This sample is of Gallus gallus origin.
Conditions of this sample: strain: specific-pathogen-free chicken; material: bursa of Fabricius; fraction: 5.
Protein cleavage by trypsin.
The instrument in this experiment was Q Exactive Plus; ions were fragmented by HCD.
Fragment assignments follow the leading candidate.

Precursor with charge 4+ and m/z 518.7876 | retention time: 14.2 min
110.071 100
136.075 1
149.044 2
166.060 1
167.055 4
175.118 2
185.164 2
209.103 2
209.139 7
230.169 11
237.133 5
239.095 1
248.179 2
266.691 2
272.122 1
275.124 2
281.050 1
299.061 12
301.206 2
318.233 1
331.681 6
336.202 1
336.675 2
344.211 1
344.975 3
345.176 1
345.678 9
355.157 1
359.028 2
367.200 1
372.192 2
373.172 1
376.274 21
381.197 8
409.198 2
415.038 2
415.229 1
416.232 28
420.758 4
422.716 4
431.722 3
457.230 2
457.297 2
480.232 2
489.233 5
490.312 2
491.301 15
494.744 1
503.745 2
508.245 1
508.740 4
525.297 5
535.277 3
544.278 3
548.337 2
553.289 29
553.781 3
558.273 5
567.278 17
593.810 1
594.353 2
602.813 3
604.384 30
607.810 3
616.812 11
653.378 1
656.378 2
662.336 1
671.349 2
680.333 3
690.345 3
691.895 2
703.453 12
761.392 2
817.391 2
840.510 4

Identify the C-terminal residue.
K, lysine.

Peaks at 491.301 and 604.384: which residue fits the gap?
The spacing of 113.083 matches leucine or isoleucine (L/I), whose residue mass is 113.084.

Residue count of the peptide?
15 residues long.

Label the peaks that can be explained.
  376.27 y1+
  491.30 y2+
  604.38 y3+
  703.45 y4+
  840.51 y5+
  420.76 y5++
  548.34 y8++
  656.38 y10++
  691.90 y11++
  301.21 b1+
  416.23 b2+
  553.29 b3+
  690.35 b4+
  345.68 b4++
  761.39 b5+
  381.20 b5++
  431.72 b6++
  489.23 b7++
  567.28 b9++
  616.81 b10++
  457.23 b11+++
  535.28 b3-H2O+
  336.68 b4-H2O++
  372.19 b5-H2O++
  422.72 b6-H2O++
  480.23 b7-H2O++
  508.74 b8-H2O++
  558.27 b9-H2O++
  607.81 b10-H2O++
  525.30 a3+
  209.10 HA internal
  209.14 VH-CO internal
  237.13 VH internal
  272.12 N[Deamidated]GV internal
  275.12 HH internal
  336.20 VVH internal
  373.17 TN[Deamidated]GV internal
  110.07 immonium H
  230.17 intact tag

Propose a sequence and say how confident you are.
[TMT6plex]-ADHHATN[Deamidated]GVVHVIDK[TMT6plex]
Conf.: very high

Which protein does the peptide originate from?
Transforming growth factor-beta-induced protein ig-h3 (TGFBI, A0A8V0YG54), residues 232 to 246; it is shared, with other genes numbering 1.

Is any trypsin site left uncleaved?
Missed sites: 0.